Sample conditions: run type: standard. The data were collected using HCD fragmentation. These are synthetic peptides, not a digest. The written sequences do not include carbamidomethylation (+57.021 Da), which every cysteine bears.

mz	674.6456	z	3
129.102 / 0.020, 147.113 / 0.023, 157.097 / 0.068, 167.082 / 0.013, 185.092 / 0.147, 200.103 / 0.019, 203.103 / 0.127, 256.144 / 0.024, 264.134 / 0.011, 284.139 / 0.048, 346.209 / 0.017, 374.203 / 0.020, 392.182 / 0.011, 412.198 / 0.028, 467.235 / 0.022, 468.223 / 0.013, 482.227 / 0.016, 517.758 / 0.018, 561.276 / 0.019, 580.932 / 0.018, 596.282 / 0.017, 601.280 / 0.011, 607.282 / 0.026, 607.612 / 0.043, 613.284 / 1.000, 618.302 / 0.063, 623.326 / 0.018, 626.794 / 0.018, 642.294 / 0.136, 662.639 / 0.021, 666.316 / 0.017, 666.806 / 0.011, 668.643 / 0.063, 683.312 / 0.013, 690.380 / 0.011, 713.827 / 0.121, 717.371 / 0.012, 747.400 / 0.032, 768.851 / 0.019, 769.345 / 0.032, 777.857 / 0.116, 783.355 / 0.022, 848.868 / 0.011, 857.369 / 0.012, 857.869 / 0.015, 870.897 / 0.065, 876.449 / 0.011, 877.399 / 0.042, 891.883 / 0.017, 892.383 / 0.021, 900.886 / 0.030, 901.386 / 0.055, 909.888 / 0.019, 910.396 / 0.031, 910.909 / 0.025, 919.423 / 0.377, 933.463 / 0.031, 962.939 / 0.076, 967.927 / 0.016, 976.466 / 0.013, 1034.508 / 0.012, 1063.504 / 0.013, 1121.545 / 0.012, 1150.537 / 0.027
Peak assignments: y1 = 147.113 | y3 = 346.209 | y6 = 690.380 | y7 = 747.400 | y7(2+) = 374.203 | y8 = 876.449 | y9 = 933.463 | y9(2+) = 467.235 | y10 = 1034.508 | y10(2+) = 517.758 | y11 = 1121.545 | y11(2+) = 561.276 | y12(2+) = 626.794 | y14(2+) = 713.827 | y15(2+) = 777.857 | y16(2+) = 870.897 | y16(3+) = 580.932 | y17(2+) = 919.423 | y17(3+) = 613.284 | y18(2+) = 962.939 | y18(3+) = 642.294 | b2 = 185.092 | b4 = 468.223 | b5 = 596.282 | b6 = 683.312 | b8 = 901.386 | y1-H2O = 129.102 | y15-H2O(2+) = 768.851 | y15-NH3(2+) = 769.345 | y17-NH3(2+) = 910.909 | b2-H2O = 167.082 | b3-H2O = 264.134 | a2 = 157.097 | precursor-H2O(3+) = 668.643 | int(AQ) = 200.103 | int(PW-CO) = 256.144 | int(PW) = 284.139 | int(PWQ) = 412.198
Proposed peptides:
1. PSPWQSSMSTGEGSKEAQK - 99%
PTMs: none
Formula: C84H132N24O32S
Monoisotopic mass: 2020.9160 Da
Precursor error: -0.5 ppm
Intensity explained: 81%